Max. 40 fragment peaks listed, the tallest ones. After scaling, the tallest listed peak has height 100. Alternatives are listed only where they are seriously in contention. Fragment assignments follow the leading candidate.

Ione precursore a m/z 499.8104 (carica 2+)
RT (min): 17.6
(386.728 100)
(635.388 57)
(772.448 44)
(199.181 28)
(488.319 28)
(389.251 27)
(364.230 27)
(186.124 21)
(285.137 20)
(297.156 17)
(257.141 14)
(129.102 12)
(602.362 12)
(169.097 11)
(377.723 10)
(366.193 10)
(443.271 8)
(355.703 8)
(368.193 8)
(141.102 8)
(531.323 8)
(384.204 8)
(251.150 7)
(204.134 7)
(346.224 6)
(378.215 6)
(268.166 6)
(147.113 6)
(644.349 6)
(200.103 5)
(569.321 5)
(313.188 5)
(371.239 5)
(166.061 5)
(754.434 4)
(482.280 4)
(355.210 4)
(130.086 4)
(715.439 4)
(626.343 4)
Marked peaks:
386.728 y6^2+
635.388 y5
772.448 y6
199.181 a2
488.319 y4
389.251 y3
186.124 y2-18
285.137 int HF
257.141 int HF-28
129.102 y1-18
443.271 y7^2+
384.204 int HFV
251.150 int IH
204.134 y2
346.224 b3-18
378.215 y6-17^2+
147.113 y1
569.321 int HFVK(+57.02)
371.239 y3-18
130.086 y1-17
Match: LIHFVK(+57.02)GK
Confidence: 90%
Modified residues: carbamidomethylation on K6
Molecular formula: C48H79N13O10
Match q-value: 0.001
From protein: Amine oxidase [flavin-containing] B (Maob, Q8BW75)
Location: 88-95

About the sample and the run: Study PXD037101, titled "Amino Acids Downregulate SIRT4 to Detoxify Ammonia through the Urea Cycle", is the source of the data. The origin of the sample is Mus musculus. The enzyme used for digestion was trypsin. Note that the data were acquired on Orbitrap Fusion Lumos with HCD fragmentation.